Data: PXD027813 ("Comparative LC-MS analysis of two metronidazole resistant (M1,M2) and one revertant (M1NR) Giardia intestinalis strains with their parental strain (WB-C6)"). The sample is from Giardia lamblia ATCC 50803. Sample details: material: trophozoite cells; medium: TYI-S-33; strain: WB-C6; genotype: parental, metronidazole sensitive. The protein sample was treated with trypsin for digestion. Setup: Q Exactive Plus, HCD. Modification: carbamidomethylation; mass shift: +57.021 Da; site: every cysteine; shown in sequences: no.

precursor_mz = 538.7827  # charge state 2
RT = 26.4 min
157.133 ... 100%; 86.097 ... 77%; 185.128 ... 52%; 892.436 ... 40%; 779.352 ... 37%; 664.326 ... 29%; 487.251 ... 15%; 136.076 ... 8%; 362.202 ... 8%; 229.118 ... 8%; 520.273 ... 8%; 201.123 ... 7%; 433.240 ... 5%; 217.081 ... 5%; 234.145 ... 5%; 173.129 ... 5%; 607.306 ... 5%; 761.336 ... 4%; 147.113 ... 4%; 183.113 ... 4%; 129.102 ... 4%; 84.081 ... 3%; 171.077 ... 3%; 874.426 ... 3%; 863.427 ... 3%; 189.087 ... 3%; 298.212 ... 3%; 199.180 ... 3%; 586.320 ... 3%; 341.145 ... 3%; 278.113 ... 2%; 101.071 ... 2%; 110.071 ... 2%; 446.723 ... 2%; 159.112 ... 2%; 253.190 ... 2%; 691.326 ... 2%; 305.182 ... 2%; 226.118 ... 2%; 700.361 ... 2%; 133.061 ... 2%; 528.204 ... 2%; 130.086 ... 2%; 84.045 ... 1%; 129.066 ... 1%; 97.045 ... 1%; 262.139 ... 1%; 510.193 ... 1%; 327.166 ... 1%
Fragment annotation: 84.081 -> imm. K-NH3, 86.097 -> imm. L/I, 101.071 -> internal AG-CO, 129.066 -> internal AG, 129.102 -> y1-H2O, 130.086 -> y1-NH3, 147.113 -> y1, 157.133 -> a2, 185.128 -> b2, 201.123 -> internal LD-CO, 229.118 -> internal LD, 234.145 -> y2, 298.212 -> b3, 305.182 -> y3, 362.202 -> y4, 433.240 -> y5, 446.723 -> y10++, 520.273 -> y6, 607.306 -> y7, 664.326 -> y8, 761.336 -> y9-H2O, 779.352 -> y9, 874.426 -> y10-H2O, 892.436 -> y10
Peptide candidates:
1. AILDGSSAGASK 99%
Elemental formula: C44H77N13O18
Calculated monoisotopic mass: 1075.5510 Da
Explained intensity: 84%
Backbone bonds with an ion: 10 of 11
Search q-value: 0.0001
Precursor neutral mass: 1075.551 Da
Order taken from the database: A1-I2